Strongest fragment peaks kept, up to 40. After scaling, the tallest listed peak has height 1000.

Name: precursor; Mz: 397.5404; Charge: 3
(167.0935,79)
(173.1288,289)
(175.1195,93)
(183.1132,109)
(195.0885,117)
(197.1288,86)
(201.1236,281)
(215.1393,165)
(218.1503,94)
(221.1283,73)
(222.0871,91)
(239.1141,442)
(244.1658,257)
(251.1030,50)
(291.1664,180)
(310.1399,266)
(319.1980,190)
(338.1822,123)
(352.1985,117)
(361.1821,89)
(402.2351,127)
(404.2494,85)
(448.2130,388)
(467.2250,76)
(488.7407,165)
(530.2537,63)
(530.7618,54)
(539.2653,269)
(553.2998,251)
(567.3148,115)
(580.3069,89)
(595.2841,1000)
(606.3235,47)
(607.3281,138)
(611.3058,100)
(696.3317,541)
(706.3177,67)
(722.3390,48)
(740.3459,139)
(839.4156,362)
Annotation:
| m/z | ion |
|---|---|
| 218.1503 | y2 |
| 319.1980 | y3 |
| 611.3058 | y5 |
| 740.3459 | y6 |
| 839.4156 | y7 |
| 488.7407 | y8++ |
| 539.2653 | y9++ |
| 215.1393 | b2 |
| 352.1985 | b3 |
| 580.3069 | b5 |
| 201.1236 | y2-NH3 |
| 722.3390 | y6-H2O |
| 197.1288 | b2-H2O |
| 338.1822 | int. THV |
| 467.2250 | int. THVE |
Peptide call: ITHVEYETAK 0.99
Elemental formula: C53H83N13O18; Mass error: +1.2 ppm; Matched intensity: 31%; From protein: Elongation factor Tu (tufA, O66429); Protein's organism: Aquifex aeolicus; Measured neutral mass: 1189.599 Da; Peptide ends: one end was not made by the enzyme; Order not shown by the fragments: Y6-E7, A9-K10

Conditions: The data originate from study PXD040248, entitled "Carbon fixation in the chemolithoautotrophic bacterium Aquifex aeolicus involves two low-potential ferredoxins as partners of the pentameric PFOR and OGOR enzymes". Sample organism: Aquifex aeolicus. Sample conditions: strain: VF5; material: cells; medium: SME mineral medium with thiosulfate under H2/CO2; time: late exponential phase; extract: total protein extract (5% SDS), S-Trap digestion. Digestion enzyme: trypsin. Fragmentation by HCD; spectra measured on Q Exactive.